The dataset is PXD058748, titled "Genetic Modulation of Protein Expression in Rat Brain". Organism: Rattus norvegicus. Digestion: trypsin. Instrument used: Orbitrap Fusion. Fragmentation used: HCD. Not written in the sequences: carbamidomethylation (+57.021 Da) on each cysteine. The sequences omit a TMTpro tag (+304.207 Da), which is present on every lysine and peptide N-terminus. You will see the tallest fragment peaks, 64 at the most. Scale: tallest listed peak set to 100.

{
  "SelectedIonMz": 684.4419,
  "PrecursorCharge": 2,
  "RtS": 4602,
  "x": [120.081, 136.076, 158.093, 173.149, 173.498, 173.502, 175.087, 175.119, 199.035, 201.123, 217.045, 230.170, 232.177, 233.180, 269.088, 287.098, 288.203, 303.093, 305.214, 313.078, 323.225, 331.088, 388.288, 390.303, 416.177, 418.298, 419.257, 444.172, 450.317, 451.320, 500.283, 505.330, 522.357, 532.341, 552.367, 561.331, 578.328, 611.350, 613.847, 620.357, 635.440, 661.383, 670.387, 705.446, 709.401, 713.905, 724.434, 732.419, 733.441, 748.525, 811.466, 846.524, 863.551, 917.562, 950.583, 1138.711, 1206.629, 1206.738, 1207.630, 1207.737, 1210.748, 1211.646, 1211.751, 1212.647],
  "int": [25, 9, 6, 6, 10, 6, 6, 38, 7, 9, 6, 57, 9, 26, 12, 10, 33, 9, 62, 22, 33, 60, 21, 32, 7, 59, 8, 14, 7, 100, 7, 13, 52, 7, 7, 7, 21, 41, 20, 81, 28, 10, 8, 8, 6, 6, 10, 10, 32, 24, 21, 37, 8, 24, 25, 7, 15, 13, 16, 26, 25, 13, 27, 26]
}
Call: ISDILAK, 35% or ISDLLAK, 30% or LSDLIAK, 30%
The I/L forms fit the peaks equally well.
Interpreted peaks under the best match:
- whole tag, 305.214
- a1, 390.303
- b1, 418.298
- y1, 451.320
- b2, 505.330
- y2, 522.357
- b3, 620.357
- y3, 635.440
- a4, 705.446
- b4, 733.441
- y4, 748.525
- b5, 846.524
- y5, 863.551
- b6, 917.562
- y6, 950.583